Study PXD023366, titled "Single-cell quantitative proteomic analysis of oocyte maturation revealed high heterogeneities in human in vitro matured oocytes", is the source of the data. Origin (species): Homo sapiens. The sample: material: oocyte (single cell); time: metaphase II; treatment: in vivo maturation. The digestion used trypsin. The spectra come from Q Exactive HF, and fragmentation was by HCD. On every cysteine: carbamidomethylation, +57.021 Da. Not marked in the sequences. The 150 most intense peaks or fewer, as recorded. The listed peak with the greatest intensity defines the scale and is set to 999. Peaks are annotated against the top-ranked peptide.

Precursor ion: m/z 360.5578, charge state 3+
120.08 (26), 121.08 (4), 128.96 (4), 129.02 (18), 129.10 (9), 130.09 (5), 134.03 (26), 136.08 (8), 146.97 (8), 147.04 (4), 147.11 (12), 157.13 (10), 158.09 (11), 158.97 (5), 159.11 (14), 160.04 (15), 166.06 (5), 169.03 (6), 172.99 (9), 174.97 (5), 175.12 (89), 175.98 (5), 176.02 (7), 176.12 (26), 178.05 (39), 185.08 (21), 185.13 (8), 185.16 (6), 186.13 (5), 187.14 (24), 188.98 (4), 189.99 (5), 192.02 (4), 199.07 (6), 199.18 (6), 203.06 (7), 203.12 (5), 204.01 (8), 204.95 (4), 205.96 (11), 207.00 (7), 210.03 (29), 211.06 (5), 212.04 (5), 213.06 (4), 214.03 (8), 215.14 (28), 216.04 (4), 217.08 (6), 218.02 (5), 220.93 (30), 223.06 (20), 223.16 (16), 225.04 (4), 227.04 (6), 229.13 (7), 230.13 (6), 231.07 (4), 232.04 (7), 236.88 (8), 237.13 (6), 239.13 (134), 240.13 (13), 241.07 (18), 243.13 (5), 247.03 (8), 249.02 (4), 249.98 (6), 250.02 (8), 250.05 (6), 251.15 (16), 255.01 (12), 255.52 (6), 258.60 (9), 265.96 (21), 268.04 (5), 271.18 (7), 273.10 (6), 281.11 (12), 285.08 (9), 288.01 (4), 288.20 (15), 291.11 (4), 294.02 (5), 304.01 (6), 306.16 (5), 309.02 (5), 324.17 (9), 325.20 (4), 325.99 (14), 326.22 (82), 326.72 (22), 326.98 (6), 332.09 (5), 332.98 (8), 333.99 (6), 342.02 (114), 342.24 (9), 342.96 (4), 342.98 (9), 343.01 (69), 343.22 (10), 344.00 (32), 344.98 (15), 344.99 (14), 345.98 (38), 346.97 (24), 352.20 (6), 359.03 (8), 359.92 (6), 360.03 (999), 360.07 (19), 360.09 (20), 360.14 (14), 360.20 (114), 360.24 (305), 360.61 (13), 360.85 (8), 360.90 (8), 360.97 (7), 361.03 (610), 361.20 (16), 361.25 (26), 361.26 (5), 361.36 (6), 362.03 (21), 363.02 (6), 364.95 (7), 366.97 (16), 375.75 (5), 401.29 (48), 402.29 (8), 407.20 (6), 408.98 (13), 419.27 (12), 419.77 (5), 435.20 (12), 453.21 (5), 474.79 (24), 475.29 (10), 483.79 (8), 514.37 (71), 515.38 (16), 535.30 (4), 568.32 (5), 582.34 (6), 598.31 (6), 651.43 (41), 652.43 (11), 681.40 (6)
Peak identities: y1-NH3 158.09, y1 175.12, y1 M+1 176.12, a2 215.14, b2 243.13, y2-NH3 271.18, y2 288.20, SVH-H2O internal 306.16, SVH internal 324.17, y5^2 326.22, y5^2 M+1 326.72, y6^2 375.75, y3 401.29, y3 M+1 402.29, y7^2 419.27, y7^2 M+1 419.77, ESVH internal 453.21, y8-H2O^2 474.79, y8-H2O^2 M+1 475.29, y8^2 483.79, y4 514.37, y4 M+1 515.38, y5 651.43, y5 M+1 652.43
Top hit: LESVHIILR (0.99)
Molecular formula: C49H86N14O13; Calculated mass: 1078.6499 Da; Explained intensity: 14%; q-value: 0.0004; Protein match: Exportin-7 (XPO7, Q9UIA9); Observed mass: 1078.652 Da